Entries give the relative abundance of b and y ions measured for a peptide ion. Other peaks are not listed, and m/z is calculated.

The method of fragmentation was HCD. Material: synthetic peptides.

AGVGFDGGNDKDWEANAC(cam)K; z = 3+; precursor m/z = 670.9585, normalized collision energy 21
892.371 999 y16++
790.326 436 y14++
863.860 252 y15++
732.812 201 y13++
228.134 157 b3+
563.261 93 y5+
285.156 80 b4+
432.224 74 b5+
941.905 71 y17++
692.303 70 y6+
970.416 57 y18++
547.251 45 b6+
704.302 41 y12++
724.807 40 b14++
660.286 32 b13++
129.066 30 b2+
492.223 24 y4+
561.256 23 y9++
878.383 23 y7+
147.113 22 y1+
307.143 22 y2+
567.247 21 b12++
890.364 18 b10+
618.769 16 y10++

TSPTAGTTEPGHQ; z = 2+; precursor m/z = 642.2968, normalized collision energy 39
438.210 999 y4+
284.135 269 y2+
826.369 106 y8+
897.406 103 y9+
189.087 93 b2+
147.076 92 y1+
998.454 76 y10+
341.157 73 y3+
668.300 46 y6+
769.348 35 y7+
567.252 35 y5+
548.257 26 y11++
286.140 23 b3+
1095.506 17 y11+
387.187 12 b4+
385.177 10 y7++
458.225 5 b5+
515.246 5 b6+

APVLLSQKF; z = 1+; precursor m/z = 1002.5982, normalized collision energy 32
381.250 999 b4+
268.166 625 b3+
494.334 530 b5+
509.272 409 y4+
735.440 267 y6+
294.181 264 y2+
622.356 198 y5+
581.366 173 b6+
169.097 166 b2+
709.424 163 b7+
837.519 139 b8+
931.561 76 y8+
422.240 59 y3+
834.508 31 y7+

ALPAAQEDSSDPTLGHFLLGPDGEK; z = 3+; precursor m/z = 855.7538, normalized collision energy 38
602.278 999 y6+
333.177 599 y3+
715.362 388 y7+
828.446 364 y8+
545.257 355 y5+
975.515 306 y9+
147.113 267 y1+
1169.595 240 y11+
740.893 235 y14++
1480.779 168 y14+
282.181 145 b3+
185.128 144 b2+
1112.573 108 y10+
1282.679 73 y12+
167.092 72 y3++
276.155 64 y2+
448.204 56 y4+
353.218 51 b4+
556.790 48 y10++
641.843 45 y12++
1383.727 42 y13+
424.255 33 b5+
798.407 25 y15++
942.952 21 y18++
1682.838 19 y16+
488.261 18 y9++

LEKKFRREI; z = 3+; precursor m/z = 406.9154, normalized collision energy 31
553.327 999 y8++
488.806 694 y7++
424.759 117 y6++
243.134 73 b2+
544.322 62 b8++
417.246 29 y3+

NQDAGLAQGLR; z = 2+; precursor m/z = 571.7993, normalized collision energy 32
900.490 999 y9+
714.426 766 y7+
544.320 676 y5+
785.463 636 y8+
243.109 355 b2+
358.136 235 b3+
345.224 216 y3+
657.404 201 y6+
473.283 199 y4+
175.119 141 y1+
429.173 38 b4+
288.203 28 y2+
486.194 23 b5+
599.278 13 b6+
1028.548 9 y10+
393.235 8 y8++
670.315 5 b7+
514.778 4 y10++

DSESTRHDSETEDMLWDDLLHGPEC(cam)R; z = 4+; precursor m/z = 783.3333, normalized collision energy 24
755.325 999 y6+
755.859 843 y12++
745.287 689 b13++
618.266 673 y5+
699.317 660 y11++
378.166 466 y6++
687.774 420 b12++
867.350 378 b15++
572.729 368 b10++
810.808 356 b14++
623.253 351 b11++
464.691 337 b8++
943.414 297 y15++
878.893 294 y14++
821.379 284 y13++
1075.416 284 b18++
933.741 276 y23+++
606.277 236 y10++
548.764 233 y9++
838.356 222 b21+++
508.207 220 b9++
1131.958 187 b19++
993.938 168 y16++
335.150 163 y2+
1101.975 159 y18++
976.756 157 y24+++
561.245 149 y4+
1058.459 145 y17++
491.250 122 y8++
1188.500 118 b20++
1017.903 96 b17++
981.493 93 y8+
857.363 91 b22+++
434.708 89 y7++
203.066 87 b2+
407.178 83 b7++
175.119 80 y1+
1096.520 60 y9+
932.728 57 b24+++

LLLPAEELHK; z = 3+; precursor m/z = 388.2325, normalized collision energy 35
412.219 999 y7++
726.378 495 y6+
227.175 449 b2+
823.431 357 y7+
284.172 352 y2+
147.113 216 y1+
655.341 212 y5+
397.256 133 y3+
526.298 98 y4+
340.259 36 b3+
468.761 23 y8++
363.693 22 y6++
437.312 14 b4+

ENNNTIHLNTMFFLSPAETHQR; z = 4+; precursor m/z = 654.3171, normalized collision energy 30
838.417 999 y7+
419.712 850 y7++
463.228 555 y8++
925.449 511 y8+
666.838 218 y11++
670.327 210 y5+
519.770 195 y9++
741.364 194 y6+
541.284 182 y4+
593.304 180 y10++
1038.533 146 y9+
440.236 98 y3+
303.178 91 y2+
715.330 58 b12++
576.276 58 b10++
175.119 55 y1+
244.093 54 b2+
371.186 30 y6++
1185.601 28 y10+
271.146 22 y4++
732.359 19 y12++
641.796 19 b11++
444.895 17 y11+++
681.347 17 y17+++

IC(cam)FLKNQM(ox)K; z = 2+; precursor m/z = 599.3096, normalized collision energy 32
542.768 999 y8++
274.122 956 b2+
924.497 644 y7+
421.190 449 b3+
664.345 371 y5+
777.429 326 y6+
536.250 294 y4+
147.113 200 y1+
462.752 188 y7++
294.148 131 y2+
1084.528 129 y8+
904.471 58 b7+
776.412 52 b6+
452.739 26 b7++
1051.506 25 b8+
389.218 19 y6++
332.676 19 y5++
526.257 12 b8++

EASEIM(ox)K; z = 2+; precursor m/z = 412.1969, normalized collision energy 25
407.232 999 y3+
623.307 908 y5+
294.148 807 y2+
312.157 729 y5++
147.113 505 y1+
536.275 336 y4+
201.087 70 b2+
694.344 57 y6+
347.676 42 y6++

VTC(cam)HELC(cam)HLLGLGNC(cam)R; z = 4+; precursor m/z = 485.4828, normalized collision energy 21
660.813 999 b11++
613.952 892 y15+++
506.214 633 y4+
580.269 356 y14+++
676.320 271 y6+
449.193 177 y3+
519.218 173 b8++
575.760 168 b9++
253.611 143 y4++
717.355 118 b12++
335.150 110 y2+
440.878 106 b11+++
745.866 94 b13++
632.302 92 b10++
789.404 88 y7+
201.123 85 b2+
421.871 67 b10+++
384.176 52 b9+++
225.100 52 y3++
619.298 41 y5+
310.153 37 y5++
175.119 35 y1+
789.885 33 y13++
338.663 18 y6++
497.580 16 b13+++
395.205 14 y7++
900.370 12 b7+
721.356 11 y12++
656.834 11 y11++
526.926 10 y13+++

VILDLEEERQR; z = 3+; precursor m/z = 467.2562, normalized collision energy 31
594.304 999 y9++
480.249 400 y7++
650.846 205 y10++
537.762 191 y8++
213.160 77 b2+
175.119 53 y1+
359.186 43 y5++
294.664 37 y4++
459.279 25 y3+
230.143 24 y3++
423.707 20 y6++
303.178 14 y2+
588.321 9 y4+
846.406 5 y6+

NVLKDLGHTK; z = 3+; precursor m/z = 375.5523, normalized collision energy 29
670.352 999 y6+
399.727 555 y7++
456.269 546 y8++
442.241 492 y4+
555.325 376 y5+
248.160 366 y2+
798.447 328 y7+
147.113 242 y1+
385.219 186 y3+
278.166 178 y5++
214.119 176 b2+
505.803 113 y9++
193.113 103 y3++
335.680 68 y6++
570.325 60 b5+
911.531 55 y8+
327.203 46 b3+
221.624 35 y4++